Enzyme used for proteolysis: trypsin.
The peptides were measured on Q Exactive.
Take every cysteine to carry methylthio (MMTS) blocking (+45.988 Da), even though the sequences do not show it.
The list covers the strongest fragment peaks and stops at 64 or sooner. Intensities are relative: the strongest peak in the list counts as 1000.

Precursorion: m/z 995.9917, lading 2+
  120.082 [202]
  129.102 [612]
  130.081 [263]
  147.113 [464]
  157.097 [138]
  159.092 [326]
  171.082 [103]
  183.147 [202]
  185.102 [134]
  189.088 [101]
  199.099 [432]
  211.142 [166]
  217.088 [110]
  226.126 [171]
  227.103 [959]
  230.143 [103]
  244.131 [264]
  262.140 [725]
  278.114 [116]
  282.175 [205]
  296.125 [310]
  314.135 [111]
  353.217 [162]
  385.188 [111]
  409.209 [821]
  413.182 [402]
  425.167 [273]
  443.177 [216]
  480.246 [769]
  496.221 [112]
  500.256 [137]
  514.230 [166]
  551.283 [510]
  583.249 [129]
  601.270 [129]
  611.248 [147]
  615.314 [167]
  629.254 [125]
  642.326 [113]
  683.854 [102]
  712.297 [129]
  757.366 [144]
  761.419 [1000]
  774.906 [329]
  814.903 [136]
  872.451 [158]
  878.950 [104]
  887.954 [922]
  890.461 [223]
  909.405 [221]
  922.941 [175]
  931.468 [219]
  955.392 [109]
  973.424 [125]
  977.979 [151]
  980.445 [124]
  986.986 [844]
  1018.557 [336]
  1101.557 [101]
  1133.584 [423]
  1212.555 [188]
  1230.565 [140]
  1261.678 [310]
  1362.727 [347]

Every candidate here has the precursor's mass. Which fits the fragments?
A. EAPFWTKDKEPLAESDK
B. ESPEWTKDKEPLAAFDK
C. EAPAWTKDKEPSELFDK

ESPEWTKDKEPLAAFDK, listed as B.

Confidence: 0.99
Explained peaks: 120.082 (immonium F); 129.102 (y1-H2O+); 147.113 (y1+); 159.092 (immonium W); 189.088 (a2+); 211.142 (int(PL)); 227.103 (int(PE)); 244.131 (y2-H2O+); 262.140 (y2+); 296.125 (b3-H2O+); 314.135 (b3+); 353.217 (int(PLAA)); 409.209 (y3+); 413.182 (int(PEW)); 425.167 (b4-H2O+); 443.177 (b4+); 480.246 (y4+); 514.230 (int(PEWT)); 551.283 (y5+); 611.248 (b5-H2O+); 615.314 (int(PLAAFD)); 629.254 (b5+); 642.326 (int(PEWTK)); 712.297 (b6-H2O+); 761.419 (y7+); 774.906 (y13++); 872.451 (y8-H2O+); 878.950 (y15-H2O++); 887.954 (y15++); 890.461 (y8+); 922.941 (b16++); 931.468 (y16++); 973.424 (b8+); 986.986 (prec-H2O++); 1018.557 (y9+); 1133.584 (y10+); 1212.555 (b10-H2O+); 1230.565 (b10+); 1261.678 (y11+); 1362.727 (y12+)